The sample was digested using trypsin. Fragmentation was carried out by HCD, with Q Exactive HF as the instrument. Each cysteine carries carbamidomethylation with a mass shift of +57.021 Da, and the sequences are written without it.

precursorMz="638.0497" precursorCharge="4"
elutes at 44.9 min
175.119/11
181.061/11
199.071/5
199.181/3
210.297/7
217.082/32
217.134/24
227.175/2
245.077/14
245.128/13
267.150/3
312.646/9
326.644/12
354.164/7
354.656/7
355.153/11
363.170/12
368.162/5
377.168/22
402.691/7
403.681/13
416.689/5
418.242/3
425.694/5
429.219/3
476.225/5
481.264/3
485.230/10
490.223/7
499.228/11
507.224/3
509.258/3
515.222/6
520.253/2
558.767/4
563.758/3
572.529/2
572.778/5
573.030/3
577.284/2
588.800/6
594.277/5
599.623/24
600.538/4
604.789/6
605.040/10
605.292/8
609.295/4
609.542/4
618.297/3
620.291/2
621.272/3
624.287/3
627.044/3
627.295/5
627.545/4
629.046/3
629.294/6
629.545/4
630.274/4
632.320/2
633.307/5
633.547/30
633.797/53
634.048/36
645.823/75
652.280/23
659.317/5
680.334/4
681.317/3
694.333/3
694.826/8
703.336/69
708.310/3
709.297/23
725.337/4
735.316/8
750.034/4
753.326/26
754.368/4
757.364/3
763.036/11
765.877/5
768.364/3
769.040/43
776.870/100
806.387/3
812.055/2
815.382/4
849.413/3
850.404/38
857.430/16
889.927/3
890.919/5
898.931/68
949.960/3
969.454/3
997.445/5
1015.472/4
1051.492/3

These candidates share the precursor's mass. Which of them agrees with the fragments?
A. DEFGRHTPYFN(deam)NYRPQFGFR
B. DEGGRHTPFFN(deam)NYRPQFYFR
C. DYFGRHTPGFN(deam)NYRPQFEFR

The peptide is DEGGRHTPFFN(deam)NYRPQFYFR (B).

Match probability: 98%
Ion assignments: 776.870: y(11)++, 645.823: y(9)++, 703.336: y(10)++, 898.931: y(13)++, 633.797: precursor-NH3++++, 769.040: y(18)+++, 850.404: y(12)++, 634.048: precursor-NH3++++ 13C, 217.082: a(2), 633.547: precursor-H2O++++, 753.326: b(7), 217.134: internal PF-CO, 599.623: y(13)+++, 652.280: b(6), 377.168: b(7)++, 857.430: y(6), 245.077: b(2), 245.128: internal PF, 326.644: b(6)++, 175.119: y(1), 499.228: b(9)++, 735.316: b(7)-H2O, 694.826: y(10)-NH3++, 490.223: b(9)-H2O++, 588.800: y(8)++, 515.222: b(5), 633.307: y(14)+++, 997.445: b(9), 368.162: b(7)-H2O++, 425.694: b(8)++, 416.689: b(8)-H2O++, 750.034: y(17)+++, 609.542: y(19)++++ 13C, 609.295: y(19)++++, 630.274: b(11)++, 725.337: a(7), 507.224: internal PFFN(deam), 429.219: y(6)++, 563.758: b(10)-H2O++, 768.364: y(11)-NH3++, 621.272: b(11)-H2O++, 969.454: a(9), 624.287: a(6), 632.320: y(4), 812.055: y(19)+++